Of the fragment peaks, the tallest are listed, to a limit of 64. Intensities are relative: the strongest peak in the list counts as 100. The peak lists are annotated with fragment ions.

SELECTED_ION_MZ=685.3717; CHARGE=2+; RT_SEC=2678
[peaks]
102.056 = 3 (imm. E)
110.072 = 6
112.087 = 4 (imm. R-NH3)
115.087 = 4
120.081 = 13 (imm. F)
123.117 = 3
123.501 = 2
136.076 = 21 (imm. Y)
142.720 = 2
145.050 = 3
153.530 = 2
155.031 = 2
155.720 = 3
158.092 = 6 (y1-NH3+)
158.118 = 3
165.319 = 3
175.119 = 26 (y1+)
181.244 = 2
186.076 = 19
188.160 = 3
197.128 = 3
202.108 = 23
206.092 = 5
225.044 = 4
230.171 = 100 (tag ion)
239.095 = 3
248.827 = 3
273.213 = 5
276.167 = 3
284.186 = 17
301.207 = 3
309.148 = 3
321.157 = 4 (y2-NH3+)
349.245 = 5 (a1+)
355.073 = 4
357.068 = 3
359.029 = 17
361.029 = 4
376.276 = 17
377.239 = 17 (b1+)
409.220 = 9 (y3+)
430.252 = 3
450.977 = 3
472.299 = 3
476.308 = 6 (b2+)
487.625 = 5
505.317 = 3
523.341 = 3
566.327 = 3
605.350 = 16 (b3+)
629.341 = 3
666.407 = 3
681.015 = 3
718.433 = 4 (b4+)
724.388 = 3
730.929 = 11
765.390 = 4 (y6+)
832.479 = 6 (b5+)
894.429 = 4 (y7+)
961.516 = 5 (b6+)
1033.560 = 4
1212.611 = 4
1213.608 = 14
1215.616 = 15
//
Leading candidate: (tmt)-FVELNEAYR
ID confidence: confident, 99%
Modified residues: a TMT 6/10/11-plex tag on the N-terminus; Elemental formula: C60[13C]4H97N14[15N]O18; Precursor mass error: +3.5 ppm; Backbone bonds with an ion: 7 of 8; Order not fixed by the main ion series: A7-Y8

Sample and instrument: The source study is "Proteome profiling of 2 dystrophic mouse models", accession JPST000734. In terms of species, the sample is from Mus musculus. Experimental condition: strain: C57BL/6 background; material: tibialis anterior muscle; health: mixed: healthy and Duchenne muscular dystrophy models; time: 80 weeks of age; multiplexed genotypes: wild type, mdx, mdx52 (3 mice each); fraction: IEF fraction 51. The peptides come from proteins digested with trypsin. Instrument: Q Exactive, HCD.